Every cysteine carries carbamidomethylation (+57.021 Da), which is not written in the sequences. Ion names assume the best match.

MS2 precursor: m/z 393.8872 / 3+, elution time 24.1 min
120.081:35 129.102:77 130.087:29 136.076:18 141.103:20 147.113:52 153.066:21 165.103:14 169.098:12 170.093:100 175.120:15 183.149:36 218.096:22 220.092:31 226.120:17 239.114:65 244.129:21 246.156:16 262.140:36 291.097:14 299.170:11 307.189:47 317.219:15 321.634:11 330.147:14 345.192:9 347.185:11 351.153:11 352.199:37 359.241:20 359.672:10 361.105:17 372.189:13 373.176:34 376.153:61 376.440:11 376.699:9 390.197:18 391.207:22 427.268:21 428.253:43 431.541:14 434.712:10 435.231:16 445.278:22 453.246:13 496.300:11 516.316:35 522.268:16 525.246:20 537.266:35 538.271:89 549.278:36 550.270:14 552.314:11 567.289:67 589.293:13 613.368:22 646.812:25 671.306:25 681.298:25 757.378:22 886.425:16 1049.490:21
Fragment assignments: [(147.113, "y(1)"), (317.219, "y(3)"), (445.278, "y(4)"), (516.316, "y(5)"), (613.368, "y(6)"), (307.189, "y(6)++"), (239.114, "b(2)"), (352.199, "b(3)"), (453.246, "b(4)"), (567.289, "b(5)"), (129.102, "y(1)-H2O"), (130.087, "y(1)-NH3"), (427.268, "y(4)-H2O"), (428.253, "y(4)-NH3"), (435.231, "b(4)-H2O"), (549.278, "b(5)-H2O"), (550.270, "b(5)-NH3"), (299.170, "internal QGL")]
Peptide matches:
1) THITNPAQGLK [0.99]
Mods: none
Formula: C51H86N16O16
Calculated monoisotopic mass: 1178.6408 Da
Mass error: -0.8 ppm
Intensity explained: 37%
Bonds covered: 8 of 10
Protein: Hephaestin (cp, A0A8C4EIT7)
Species: Dicentrarchus labrax
Measured neutral mass: 1178.640 Da

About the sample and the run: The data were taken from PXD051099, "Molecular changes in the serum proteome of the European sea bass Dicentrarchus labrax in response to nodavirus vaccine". The analysed material came from Dicentrarchus labrax. Serum proteins run briefly into SDS-PAGE, excised as a single band, trypsin digested; peptides separated by reverse-phase nanoLC (Vanquish Neo) and analysed label-free on an Orbitrap Exploris 480. Conditions of this sample: material: blood serum. Protease: trypsin. The spectra were recorded on Orbitrap Exploris 480.